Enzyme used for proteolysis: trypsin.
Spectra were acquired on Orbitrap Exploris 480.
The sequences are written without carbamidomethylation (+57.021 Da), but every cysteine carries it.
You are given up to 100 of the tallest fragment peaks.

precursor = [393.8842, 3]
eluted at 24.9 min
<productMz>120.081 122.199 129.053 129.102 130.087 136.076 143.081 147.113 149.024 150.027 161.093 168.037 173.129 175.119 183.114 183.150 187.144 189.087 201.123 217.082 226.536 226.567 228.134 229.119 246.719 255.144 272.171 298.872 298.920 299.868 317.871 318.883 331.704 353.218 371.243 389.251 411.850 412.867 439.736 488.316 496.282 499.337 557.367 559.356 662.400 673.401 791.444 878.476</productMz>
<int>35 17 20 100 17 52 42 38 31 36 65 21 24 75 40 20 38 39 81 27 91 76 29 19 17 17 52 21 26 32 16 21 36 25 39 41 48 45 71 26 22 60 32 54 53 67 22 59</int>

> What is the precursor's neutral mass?
Take the m/z, subtract 1.00728, multiply what remains by 3, and you get 1178.631 Da.

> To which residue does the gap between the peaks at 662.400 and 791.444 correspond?
The peaks are 129.044 apart, matching glutamate (E) with residue mass 129.043.

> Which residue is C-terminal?
The residue is arginine (R).

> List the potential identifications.
1) STLSEYKVPR	99%

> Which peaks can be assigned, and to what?
175.119: y1; 272.171: y2; 371.243: y3; 499.337: y4; 662.400: y5; 331.704: y5 2+; 791.444: y6; 878.476: y7; 439.736: y7 2+; 496.282: y8 2+; 189.087: b2; 255.144: y2-NH3; 161.093: a2; 136.076: immonium Y

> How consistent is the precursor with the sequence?
Calculated m/z 393.8838 implies an error of +1.0 ppm.

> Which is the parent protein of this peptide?
Alcohol dehydrogenase IV (DAEQUDRAFT_728062, A0A165PII0, Daedalea quercina), residues 348 to 357.

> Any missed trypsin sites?
Total missed: 1 (after K7).